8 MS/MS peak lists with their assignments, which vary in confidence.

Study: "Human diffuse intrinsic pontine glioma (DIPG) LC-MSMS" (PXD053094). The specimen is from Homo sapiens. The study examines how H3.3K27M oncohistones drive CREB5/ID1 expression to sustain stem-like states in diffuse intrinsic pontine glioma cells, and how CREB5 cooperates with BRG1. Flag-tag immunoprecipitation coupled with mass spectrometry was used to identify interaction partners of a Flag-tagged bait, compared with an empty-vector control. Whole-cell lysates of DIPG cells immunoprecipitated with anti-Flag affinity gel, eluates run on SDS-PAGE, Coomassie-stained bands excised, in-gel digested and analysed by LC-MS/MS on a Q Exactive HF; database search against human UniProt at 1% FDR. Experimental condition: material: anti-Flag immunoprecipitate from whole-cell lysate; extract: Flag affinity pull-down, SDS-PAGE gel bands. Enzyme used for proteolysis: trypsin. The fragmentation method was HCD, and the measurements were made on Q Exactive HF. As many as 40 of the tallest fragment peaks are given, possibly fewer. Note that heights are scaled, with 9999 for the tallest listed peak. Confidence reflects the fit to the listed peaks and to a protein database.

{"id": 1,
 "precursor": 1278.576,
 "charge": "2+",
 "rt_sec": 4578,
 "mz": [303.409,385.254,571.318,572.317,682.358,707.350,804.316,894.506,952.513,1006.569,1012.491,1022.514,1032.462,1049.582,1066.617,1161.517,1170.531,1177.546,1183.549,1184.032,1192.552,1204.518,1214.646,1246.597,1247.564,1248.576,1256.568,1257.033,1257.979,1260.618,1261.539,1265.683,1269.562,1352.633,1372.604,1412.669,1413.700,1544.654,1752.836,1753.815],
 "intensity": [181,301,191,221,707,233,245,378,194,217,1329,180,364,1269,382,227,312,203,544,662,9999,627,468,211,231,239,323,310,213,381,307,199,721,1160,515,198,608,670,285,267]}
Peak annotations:
1012.491 → y9
1352.633 → y13
1269.562 → precursor-H2O 2+
1544.654 → b17
1204.518 → b13
1752.836 → y17
804.316 → b9
Top candidate: GDPTGAGPEASLEPGADSVSMQAFSR, carrying a sodium ion in place of a proton (+21.982 Da) at an undetermined site (weak)
Measured neutral mass: 2555.137 Da

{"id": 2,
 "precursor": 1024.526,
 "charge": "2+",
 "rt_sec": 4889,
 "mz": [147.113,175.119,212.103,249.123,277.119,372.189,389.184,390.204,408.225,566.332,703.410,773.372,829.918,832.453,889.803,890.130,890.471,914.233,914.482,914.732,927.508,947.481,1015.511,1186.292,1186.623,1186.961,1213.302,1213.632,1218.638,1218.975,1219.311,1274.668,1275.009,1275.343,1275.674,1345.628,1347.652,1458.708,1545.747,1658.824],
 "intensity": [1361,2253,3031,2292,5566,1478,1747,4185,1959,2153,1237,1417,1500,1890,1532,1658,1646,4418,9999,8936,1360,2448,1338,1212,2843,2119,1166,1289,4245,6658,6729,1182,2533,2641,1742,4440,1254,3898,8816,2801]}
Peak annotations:
1545.747 → y14
277.119 → b2
1345.628 → b12
390.204 → b3
1458.708 → y13
1658.824 → y15
947.481 → y8
249.123 → a2
175.119 → y1
832.453 → y7
829.918 → y15 2+
372.189 → b3-H2O
773.372 → y14 2+
1015.511 → precursor-H2O 2+
703.410 → b6
Top candidate: EFLLSLD[-18.0106]DSVDETEAVKR (very weak) / EFLLSLDD[-18.0106]SVDETEAVKR (very weak) / EFLLSLDDS[-18.0106]VDETEAVKR (very weak)
Measured neutral mass: 2047.037 Da

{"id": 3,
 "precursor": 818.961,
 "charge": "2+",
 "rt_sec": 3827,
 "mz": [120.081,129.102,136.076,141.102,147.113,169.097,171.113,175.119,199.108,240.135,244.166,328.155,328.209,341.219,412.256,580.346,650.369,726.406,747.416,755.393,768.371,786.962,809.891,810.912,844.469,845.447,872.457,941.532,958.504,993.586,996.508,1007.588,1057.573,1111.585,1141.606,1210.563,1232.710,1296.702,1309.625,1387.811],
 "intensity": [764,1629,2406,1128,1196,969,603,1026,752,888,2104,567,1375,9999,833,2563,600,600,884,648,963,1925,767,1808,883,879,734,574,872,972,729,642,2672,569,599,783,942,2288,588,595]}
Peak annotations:
341.219 → y3
1057.573 → b10
580.346 → y6
1296.702 → b13
244.166 → y2
786.962 → precursor-CH4SO 2+
129.102 → y1-H2O
147.113 → y1
141.102 → int PA-CO
169.097 → int PA
240.135 → int PAA
958.504 → b9
412.256 → y4
1007.588 → y11
171.113 → int GL
726.406 → y15 2+
Top candidate: [+57.0215]-KPM[+15.9949]SLASGLVPAAPPK (moderate)
Measured neutral mass: 1635.907 Da

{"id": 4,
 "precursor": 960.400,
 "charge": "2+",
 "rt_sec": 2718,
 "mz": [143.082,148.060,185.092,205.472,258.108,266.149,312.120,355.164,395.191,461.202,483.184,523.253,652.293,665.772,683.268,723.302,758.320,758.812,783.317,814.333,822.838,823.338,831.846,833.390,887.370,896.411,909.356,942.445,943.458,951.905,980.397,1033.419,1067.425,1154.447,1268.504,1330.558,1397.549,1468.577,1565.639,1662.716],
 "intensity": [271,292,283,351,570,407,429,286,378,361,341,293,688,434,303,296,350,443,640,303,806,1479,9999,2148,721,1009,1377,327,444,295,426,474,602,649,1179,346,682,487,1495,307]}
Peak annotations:
1565.639 → y16
909.356 → y9
1268.504 → y13
652.293 → b7
1397.549 → y14
1154.447 → y12
1067.425 → y11
258.108 → b3
1468.577 → y15
980.397 → y10
266.149 → int PPA
395.191 → int PPAE
461.202 → y5
1662.716 → y17
683.268 → y7
523.253 → b6
148.060 → y1
355.164 → b4
143.082 → b2
Top candidate: AADPPAENSSAPEAEQGGAE with a sodium ion in place of a proton (+21.982 Da); the site is not settled (strong)
Measured neutral mass: 1918.785 Da

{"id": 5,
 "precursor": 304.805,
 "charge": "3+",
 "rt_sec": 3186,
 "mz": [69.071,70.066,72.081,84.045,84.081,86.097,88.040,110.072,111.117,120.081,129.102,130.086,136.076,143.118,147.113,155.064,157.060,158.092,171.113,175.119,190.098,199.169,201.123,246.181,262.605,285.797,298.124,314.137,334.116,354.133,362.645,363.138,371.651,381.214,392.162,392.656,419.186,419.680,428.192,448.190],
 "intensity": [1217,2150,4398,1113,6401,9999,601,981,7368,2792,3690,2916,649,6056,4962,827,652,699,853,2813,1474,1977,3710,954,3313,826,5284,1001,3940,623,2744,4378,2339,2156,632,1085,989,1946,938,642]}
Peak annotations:
86.097 → immonium L/I
84.081 → immonium K-NH3
143.118 → a2
147.113 → y1
72.081 → immonium V
363.138 → y6-NH3 2+
129.102 → y1-H2O
130.086 → y1-NH3
362.645 → y6-H2O 2+
371.651 → y6 2+
419.680 → y7-NH3 2+
314.137 → y5 2+
419.186 → y7-H2O 2+
246.181 → y2
428.192 → y7 2+
171.113 → b2
285.797 → y7 3+
88.040 → immonium D
Top candidate: GLDVEDVK and a calcium ion in place of two protons (+37.947 Da), position not fixed by the fragments (strong)
Measured neutral mass: 911.393 Da

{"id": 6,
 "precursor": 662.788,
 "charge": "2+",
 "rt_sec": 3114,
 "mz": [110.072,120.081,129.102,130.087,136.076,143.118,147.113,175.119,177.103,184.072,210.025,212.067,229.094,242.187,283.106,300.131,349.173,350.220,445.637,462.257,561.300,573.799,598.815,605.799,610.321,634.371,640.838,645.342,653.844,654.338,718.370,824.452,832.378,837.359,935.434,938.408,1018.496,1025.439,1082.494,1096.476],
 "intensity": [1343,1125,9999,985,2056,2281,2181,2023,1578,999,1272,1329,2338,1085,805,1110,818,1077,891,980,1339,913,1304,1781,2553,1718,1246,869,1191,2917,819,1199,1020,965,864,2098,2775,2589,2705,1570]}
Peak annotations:
129.102 → y1-H2O
1025.439 → y9
229.094 → b2
147.113 → y1
938.408 → y8
136.076 → immonium Y
1096.476 → y10
212.067 → b2-NH3
300.131 → b3
130.087 → y1-NH3
462.257 → y4
837.359 → y7
349.173 → y3
283.106 → b3-NH3
Top candidate: NNASTD[-18.0106]YDLSDK (weak) / NNASTDYD[-18.0106]LSDK (weak)
Measured neutral mass: 1323.561 Da

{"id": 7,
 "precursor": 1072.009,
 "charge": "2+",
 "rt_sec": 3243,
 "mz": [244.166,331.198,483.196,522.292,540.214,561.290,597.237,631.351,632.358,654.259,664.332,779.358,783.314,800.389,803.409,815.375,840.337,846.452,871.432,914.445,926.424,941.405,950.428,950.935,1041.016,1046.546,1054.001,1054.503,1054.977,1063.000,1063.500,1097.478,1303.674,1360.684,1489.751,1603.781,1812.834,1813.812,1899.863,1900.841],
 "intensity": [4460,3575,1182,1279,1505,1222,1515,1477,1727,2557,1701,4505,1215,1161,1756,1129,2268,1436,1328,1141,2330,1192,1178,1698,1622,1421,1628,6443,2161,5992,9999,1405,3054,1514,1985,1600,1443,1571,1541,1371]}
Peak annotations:
1063.500 → precursor-NH3 2+
1063.000 → precursor-H2O 2+
244.166 → y2
331.198 → y3
1303.674 → y12
654.259 → b7
840.337 → b8
1489.751 → y13
803.409 → y7
950.935 → b18 2+ M+1
1603.781 → y14
1899.863 → b18
540.214 → b6
1812.834 → b17
1046.546 → y9
1097.478 → b11
561.290 → y5
950.428 → b18 2+
914.445 → y16 2+
Top candidate: [+57.0215]-GGSGSHNWGTVKDELTESPK (very weak)
Measured neutral mass: 2142.003 Da

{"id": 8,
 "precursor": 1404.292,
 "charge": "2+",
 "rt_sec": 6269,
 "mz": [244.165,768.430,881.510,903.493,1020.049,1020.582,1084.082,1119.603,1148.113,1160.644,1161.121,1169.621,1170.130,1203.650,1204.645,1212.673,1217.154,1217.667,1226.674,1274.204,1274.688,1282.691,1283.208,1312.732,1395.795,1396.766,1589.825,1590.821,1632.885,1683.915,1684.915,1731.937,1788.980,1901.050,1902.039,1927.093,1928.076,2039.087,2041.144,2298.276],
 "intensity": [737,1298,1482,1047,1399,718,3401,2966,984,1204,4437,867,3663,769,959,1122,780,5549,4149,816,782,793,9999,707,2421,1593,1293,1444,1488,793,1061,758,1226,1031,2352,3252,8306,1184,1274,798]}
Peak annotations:
1217.667 → b23-NH3 2+
1161.121 → b22-NH3 2+
1927.093 → y17
1395.795 → precursor-NH3 2+
881.510 → b9
1590.821 → b15 M+1
768.430 → b8
1589.825 → b15
1901.050 → b18
1169.621 → b22 2+
1274.204 → b24-NH3 2+
1282.691 → b24 2+
1274.688 → y23-H2O 2+
1217.154 → b23-H2O 2+
244.165 → y2
1020.582 → y18 2+
Top candidate: ALGLGVEQLPVVFEDVVLHQATILPK + a sodium ion in place of a proton (+21.982 Da) (site open) (weak)
Measured neutral mass: 2806.569 Da